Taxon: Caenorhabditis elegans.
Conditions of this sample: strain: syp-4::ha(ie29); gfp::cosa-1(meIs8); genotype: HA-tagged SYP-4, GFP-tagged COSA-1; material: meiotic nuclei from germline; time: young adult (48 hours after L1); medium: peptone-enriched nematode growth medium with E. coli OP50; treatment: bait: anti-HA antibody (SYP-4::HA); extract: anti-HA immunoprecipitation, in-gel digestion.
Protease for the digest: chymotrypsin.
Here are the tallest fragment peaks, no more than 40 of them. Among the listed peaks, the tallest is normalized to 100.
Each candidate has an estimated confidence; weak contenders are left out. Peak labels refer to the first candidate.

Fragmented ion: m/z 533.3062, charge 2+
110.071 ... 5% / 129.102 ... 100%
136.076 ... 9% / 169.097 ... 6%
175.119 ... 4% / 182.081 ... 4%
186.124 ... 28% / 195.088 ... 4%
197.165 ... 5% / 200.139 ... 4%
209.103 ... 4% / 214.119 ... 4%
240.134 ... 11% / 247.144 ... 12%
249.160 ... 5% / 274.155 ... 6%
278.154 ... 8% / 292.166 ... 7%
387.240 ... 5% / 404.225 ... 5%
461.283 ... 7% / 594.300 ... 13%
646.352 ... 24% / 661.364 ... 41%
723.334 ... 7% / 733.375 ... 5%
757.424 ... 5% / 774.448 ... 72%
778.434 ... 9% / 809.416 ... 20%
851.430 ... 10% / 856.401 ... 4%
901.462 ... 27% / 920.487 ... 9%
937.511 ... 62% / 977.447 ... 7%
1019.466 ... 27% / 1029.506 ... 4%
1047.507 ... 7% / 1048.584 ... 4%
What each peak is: 129.102 is y1-18, 136.076 is Y immonium, 274.155 is b2-18, 292.166 is b2, 387.240 is b3-18, 461.283 is y4, 661.364 is y6, 757.424 is y7-17, 774.448 is y7, 920.487 is y8-17, 937.511 is y8
ID: KYLEATGRK
Certainty: 99%
Alternatives: -
Elemental formula: C47H80N14O14 | Mass error: +0.0 ppm | Explained intensity: 53% | Bond coverage: 4 of 8 | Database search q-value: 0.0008 | Protein's organism: Caenorhabditis elegans | Observed mass: 1064.598 Da | Termini: one end was not made by the enzyme | Stretches of unproven order: E4-A5, T6-K9